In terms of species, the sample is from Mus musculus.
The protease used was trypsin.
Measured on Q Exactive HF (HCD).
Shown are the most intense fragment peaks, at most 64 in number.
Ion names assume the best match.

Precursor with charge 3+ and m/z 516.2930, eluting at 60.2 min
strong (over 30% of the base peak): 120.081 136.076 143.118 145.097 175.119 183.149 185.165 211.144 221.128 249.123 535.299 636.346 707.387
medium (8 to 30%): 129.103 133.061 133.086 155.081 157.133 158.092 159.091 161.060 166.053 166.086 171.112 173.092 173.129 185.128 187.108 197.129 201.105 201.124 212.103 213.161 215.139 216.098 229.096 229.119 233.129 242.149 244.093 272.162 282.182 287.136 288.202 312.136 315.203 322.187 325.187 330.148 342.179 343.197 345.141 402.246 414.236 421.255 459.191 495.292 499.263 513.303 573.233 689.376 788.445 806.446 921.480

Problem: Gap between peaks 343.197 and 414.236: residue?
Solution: That is a gap of 71.039, so it matches alanine (A) (residue mass 71.037).

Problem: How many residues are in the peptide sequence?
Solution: It contains 15 residues.

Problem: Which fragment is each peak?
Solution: y1 = 175.12 | y2 = 322.19 | y3 = 421.26 | y4 = 535.30 | y5 = 636.35 | y6 = 707.39 | y7 = 806.45 | y8 = 921.48 | b2 = 173.09 | b4 = 343.20 | b5 = 414.24 | b6 = 513.30 | y1-NH3 = 158.09 | y6-H2O = 689.38 | y7-H2O = 788.45 | b2-H2O = 155.08 | b3-H2O = 212.10 | b4-H2O = 325.19 | b6-H2O = 495.29 | a2 = 145.10 | a4 = 315.20 | int GLA = 242.15 | int TGL = 272.16 | int ATN = 287.14 | imm. F = 120.08

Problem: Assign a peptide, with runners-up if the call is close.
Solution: ATGLAVIDVATNVFR
Reliability: very strong, 99%

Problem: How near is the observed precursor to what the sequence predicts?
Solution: A theoretical m/z of 516.2911 puts the error at +3.7 ppm.

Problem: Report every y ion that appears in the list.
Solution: y1, y2, y3, y4, y5, y6, y7 and y8.